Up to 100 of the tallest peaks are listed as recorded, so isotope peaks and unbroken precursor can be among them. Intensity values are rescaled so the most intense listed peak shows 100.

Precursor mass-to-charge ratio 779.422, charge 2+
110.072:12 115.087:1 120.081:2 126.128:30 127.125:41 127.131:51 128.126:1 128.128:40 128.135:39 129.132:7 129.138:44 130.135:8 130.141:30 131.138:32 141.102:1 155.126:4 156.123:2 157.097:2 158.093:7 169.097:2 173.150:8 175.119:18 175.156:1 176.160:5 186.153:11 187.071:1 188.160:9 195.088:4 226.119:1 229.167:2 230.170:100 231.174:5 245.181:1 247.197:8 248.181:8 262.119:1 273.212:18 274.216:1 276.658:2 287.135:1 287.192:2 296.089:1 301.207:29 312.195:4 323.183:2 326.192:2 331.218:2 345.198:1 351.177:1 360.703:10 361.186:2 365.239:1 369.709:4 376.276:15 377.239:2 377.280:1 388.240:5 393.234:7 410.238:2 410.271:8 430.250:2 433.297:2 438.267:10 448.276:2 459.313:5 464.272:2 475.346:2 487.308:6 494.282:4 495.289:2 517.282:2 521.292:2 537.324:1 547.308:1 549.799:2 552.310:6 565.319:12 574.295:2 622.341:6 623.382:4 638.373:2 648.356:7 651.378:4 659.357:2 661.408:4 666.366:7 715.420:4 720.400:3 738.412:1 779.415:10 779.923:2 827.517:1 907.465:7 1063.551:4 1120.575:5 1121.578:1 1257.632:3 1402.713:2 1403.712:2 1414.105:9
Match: (tmt)-AHGGVSVFGGVGER
Confidence in the match: almost certain
Not ruled out: none
Explained intensity: 72%
Bonds covered: 11 of 13
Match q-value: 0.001
Protein match: ATP synthase subunit beta, chloroplastic (atpB, Q4G3C8)
Explained peaks: tag ion 230.170, reporter 127.131, reporter 129.138, reporter 127.125, reporter 128.128, reporter 128.135, reporter 131.138, reporter 130.141, reporter 126.128, b1+ 301.207, a1+ 273.212, y1+ 175.119, immonium H 110.072, b2+ 438.267, reporter 130.135, a2+ 410.271, reporter 129.132, y1-NH3+ 158.093, y9+ 907.465, b4+ 552.310, y12+ 1120.575, tag ion 13C 231.174, b5+ 651.378, a5+ 623.382, y11+ 1063.551, y13+ 1257.632, b6-H2O+ 720.400, b7-H2O++ 410.238, immonium F 120.081, b9++ 521.292, y6+ 574.295, y3+ 361.186, b10++ 549.799, reporter 128.126, int(HGGV) 351.177, int(FGG) 262.119, a1+ 13C 274.216, y12+ 13C 1121.578, y2-NH3+ 287.135, b6+ 738.412

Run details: The material is from Emiliania huxleyi. Cleaved with trypsin. Precursors were fragmented using HCD; instrument: Q Exactive HF.